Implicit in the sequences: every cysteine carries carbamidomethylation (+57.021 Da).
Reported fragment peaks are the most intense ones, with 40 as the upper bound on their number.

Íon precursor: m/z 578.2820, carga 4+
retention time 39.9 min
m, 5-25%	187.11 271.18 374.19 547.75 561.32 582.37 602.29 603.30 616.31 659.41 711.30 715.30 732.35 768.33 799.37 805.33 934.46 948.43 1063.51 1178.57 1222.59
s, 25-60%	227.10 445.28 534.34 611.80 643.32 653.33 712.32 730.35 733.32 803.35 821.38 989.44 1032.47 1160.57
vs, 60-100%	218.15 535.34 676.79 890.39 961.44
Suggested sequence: VSSGRDLNCVPEIADTLGAVAK with a calcium ion in place of two protons (+37.947 Da); the site is not settled [tentative, 40%]
Peak identities:
187.11  b2
218.15  y2
271.18  y6-NH3 2+
445.28  y5
602.29  b6
611.80  y12 2+
659.41  y7
676.79  b12 2+
732.35  y14-H2O 2+
733.32  b13 2+
989.44  b9
1222.59  y12

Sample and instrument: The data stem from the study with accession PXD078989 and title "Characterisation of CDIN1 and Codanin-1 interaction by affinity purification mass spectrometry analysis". Material from Homo sapiens was analysed. The study asks which proteins interact with endogenous CDIN1, a protein mutated in congenital dyserythropoietic anaemia type I, in an erythroid cell line. It also characterises the CDIN1–Codanin-1 complex as an RNA nuclease. Affinity purification mass spectrometry used HUDEP-2 cells with endogenously 3xFLAG-tagged CDIN1, compared against untagged wild-type cells. Sample conditions: strain: HUDEP-2. The protease used was trypsin. How were the spectra acquired? On Q Exactive, using HCD.